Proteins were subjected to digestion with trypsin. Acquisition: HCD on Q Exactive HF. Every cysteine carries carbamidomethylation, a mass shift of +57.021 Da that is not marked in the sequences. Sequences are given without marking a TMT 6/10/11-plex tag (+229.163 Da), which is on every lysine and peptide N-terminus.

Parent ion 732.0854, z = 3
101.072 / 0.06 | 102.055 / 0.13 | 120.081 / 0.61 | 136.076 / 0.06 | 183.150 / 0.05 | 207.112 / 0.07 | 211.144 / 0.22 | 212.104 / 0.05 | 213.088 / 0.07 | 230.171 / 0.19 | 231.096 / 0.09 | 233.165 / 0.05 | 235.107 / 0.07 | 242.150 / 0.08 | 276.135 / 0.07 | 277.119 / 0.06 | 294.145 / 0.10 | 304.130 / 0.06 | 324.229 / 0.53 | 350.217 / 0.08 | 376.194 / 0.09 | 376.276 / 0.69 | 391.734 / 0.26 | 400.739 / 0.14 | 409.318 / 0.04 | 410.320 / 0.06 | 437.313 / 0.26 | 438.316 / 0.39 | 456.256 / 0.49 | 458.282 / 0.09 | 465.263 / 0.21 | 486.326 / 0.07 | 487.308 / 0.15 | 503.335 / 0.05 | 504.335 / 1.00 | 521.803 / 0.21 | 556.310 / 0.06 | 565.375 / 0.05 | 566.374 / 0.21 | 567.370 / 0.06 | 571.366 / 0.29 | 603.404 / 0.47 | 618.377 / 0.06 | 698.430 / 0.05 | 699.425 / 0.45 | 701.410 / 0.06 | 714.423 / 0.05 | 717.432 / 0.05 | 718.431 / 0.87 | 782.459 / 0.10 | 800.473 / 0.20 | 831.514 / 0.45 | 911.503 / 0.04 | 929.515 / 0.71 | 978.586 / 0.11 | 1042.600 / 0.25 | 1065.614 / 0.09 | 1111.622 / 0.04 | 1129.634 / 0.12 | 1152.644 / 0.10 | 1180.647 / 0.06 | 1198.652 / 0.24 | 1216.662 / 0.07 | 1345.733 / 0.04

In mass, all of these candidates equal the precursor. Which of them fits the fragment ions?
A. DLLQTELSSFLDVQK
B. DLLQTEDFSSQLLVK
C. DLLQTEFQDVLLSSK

Option A: DLLQTELSSFLDVQK.

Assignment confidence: 99%
Fragment matches: y1 (376.276), y2 (504.335), y3 (603.404), y4 (718.431), y5 (831.514), y6 (978.586), y7 (1065.614), y8 (1152.644), b2 (458.282), b3 (571.366), b4 (699.425), b5 (800.473), b6 (929.515), b7 (1042.600), b8 (1129.634), b9 (1216.662), y2-H2O (486.326), y2-NH3 (487.308), y4-NH3 (701.410), b5-H2O (782.459), b6-H2O (911.503), b8-H2O (1111.622), b9-H2O (1198.652), b10-H2O (1345.733), internal SF-CO (207.112), internal TE-H2O (213.088), internal TE (231.096), internal SF (235.107), internal LQ (242.150), immonium Q (101.072), immonium E (102.055), immonium F (120.081), whole tag (230.171)